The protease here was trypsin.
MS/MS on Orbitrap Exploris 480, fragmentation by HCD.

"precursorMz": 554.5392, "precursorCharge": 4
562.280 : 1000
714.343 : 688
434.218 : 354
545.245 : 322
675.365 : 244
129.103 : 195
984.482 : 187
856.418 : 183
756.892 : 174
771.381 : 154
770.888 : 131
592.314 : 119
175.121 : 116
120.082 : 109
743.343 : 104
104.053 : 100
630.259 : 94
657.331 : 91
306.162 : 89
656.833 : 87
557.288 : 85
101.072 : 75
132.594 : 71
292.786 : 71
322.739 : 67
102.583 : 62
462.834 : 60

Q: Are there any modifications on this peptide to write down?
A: None.

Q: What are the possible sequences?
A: FTEHDLLQKAEDIIQQMR
Match probability: 99%

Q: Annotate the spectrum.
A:
175.121	y1
306.162	y2
434.218	y3
562.280	y4
675.365	y5
630.259	b5
743.343	b6
856.418	b7
984.482	b8
592.314	b10^2
656.833	b11^2
714.343	b12^2
770.888	b13^2
545.245	y4-NH3
101.072	immonium Q
104.053	immonium M
120.082	immonium F
657.331	b11^2+i

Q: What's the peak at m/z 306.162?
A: Peak at m/z 306.162, assigned y2: the last 2 residues (MR), charge 1+.

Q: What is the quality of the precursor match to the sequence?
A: The calculated m/z comes out at 554.5349, for an error of +7.8 ppm.